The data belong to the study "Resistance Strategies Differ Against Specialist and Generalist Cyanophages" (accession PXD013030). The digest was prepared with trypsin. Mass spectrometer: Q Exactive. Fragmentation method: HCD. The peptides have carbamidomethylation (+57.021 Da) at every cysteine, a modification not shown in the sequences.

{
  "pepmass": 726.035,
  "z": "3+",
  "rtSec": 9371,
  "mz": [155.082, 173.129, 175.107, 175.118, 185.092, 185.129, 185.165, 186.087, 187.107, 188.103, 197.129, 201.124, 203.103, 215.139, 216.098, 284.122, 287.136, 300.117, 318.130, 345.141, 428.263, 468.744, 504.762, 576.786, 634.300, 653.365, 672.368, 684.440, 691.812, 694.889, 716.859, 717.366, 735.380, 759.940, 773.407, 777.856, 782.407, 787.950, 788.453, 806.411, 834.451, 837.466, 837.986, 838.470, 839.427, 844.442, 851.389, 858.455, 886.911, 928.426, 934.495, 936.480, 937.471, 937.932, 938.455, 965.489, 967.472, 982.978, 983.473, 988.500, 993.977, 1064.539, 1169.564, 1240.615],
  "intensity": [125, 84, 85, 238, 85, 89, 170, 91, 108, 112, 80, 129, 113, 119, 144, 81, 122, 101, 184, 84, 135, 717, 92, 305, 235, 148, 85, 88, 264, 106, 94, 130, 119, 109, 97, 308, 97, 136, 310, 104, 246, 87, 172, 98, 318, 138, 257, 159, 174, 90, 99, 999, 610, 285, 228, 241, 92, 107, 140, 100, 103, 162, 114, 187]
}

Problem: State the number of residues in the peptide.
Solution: Residues: 20.

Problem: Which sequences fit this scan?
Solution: GLVAHQEVMFGAPGETYTLR, probability 0.99

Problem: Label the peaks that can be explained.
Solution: 175.118 -> y1 | 284.122 -> internal PGE | 468.744 -> y8(2+) | 653.365 -> y5 | 717.366 -> b7-H2O | 735.380 -> b7 | 782.407 -> y6 | 834.451 -> b8 | 839.427 -> y7 | 936.480 -> y8 | 965.489 -> b9 | 1064.539 -> y10 | 1240.615 -> b12

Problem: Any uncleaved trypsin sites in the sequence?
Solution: None present.

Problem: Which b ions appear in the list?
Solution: b7, b8, b9 and b12.

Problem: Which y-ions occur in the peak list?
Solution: y1, y5, y6, y7, y8 and y10.

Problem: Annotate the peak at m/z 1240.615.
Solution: The identity of the m/z 1240.615 peak is b12: the first 12 residues (GLVAHQEVMFGA), charge 1+.